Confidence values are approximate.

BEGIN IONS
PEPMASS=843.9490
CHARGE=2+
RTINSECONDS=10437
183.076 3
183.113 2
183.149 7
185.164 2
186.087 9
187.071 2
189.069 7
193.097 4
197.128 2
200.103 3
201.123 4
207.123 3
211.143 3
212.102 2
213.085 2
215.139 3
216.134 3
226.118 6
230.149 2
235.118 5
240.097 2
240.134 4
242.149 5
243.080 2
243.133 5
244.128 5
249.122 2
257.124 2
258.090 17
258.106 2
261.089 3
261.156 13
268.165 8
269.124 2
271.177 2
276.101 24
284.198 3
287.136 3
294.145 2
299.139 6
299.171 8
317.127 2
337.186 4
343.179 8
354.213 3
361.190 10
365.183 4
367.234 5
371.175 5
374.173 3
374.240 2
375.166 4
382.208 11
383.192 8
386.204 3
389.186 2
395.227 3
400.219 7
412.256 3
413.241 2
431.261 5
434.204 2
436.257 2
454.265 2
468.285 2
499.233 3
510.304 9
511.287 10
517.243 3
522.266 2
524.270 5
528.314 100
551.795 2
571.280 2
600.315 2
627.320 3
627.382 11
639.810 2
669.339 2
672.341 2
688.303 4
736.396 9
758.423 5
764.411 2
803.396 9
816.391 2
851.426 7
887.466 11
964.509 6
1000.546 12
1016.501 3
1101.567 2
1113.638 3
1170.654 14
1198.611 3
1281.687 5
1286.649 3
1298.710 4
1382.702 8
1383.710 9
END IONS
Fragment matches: [(261.156, "y2"), (374.240, "y3"), (431.261, "y4"), (528.314, "y5"), (627.382, "y6"), (758.423, "y7"), (887.466, "y8"), (1000.546, "y9"), (1113.638, "y10"), (1170.654, "y11"), (1298.710, "y12"), (189.069, "b2"), (276.101, "b3"), (389.186, "b4"), (517.243, "b5"), (244.128, "y2-NH3"), (511.287, "y5-NH3"), (1281.687, "y12-NH3"), (258.090, "b3-H2O"), (371.175, "b4-H2O"), (499.233, "b5-H2O"), (669.339, "b7-H2O"), (361.190, "a4"), (183.113, "int(SI-H2O)"), (186.087, "int(QG)"), (197.128, "int(VP)"), (201.123, "int(SI)"), (215.139, "int(IE-CO)"), (242.149, "int(IQ)"), (243.080, "int(EM-H2O)"), (243.133, "int(IE)"), (261.089, "int(EM)"), (268.165, "int(PGL)"), (284.198, "int(GLI)"), (299.171, "int(IQG)"), (367.234, "int(VPGL)"), (374.173, "int(IEM)"), (382.208, "int(PGLN)"), (386.204, "int(GSIQ)"), (412.256, "int(IQGL)"), (413.241, "int(GLIE)")]
Best candidate: MGSIQGLIEMVPGLNK
Chance of being right: 0.99
Other candidates: none
Modifications: none
Chemical formula: C73H127N19O22S2
Calculated mass: 1685.8844 Da
Bonds covered: 13 of 15
From protein: Signal recognition particle protein (ffh, Q8KD87)
Location: 342-357
Taxon: Chlorobaculum tepidum
Measured neutral mass: 1685.883 Da
Stretches of unproven order: M1-G2, N15-K16

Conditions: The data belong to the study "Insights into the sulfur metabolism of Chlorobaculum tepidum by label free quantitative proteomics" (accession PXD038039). The sample material stems from Chlorobaculum tepidum TLS. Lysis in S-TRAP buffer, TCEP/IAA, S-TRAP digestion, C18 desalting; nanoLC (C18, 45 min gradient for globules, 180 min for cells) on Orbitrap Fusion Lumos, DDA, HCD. Conditions of this sample: material: whole cell lysate; time: 40 hours post incubation. Peptides were produced with trypsin as the protease. Spectra were acquired by HCD fragmentation.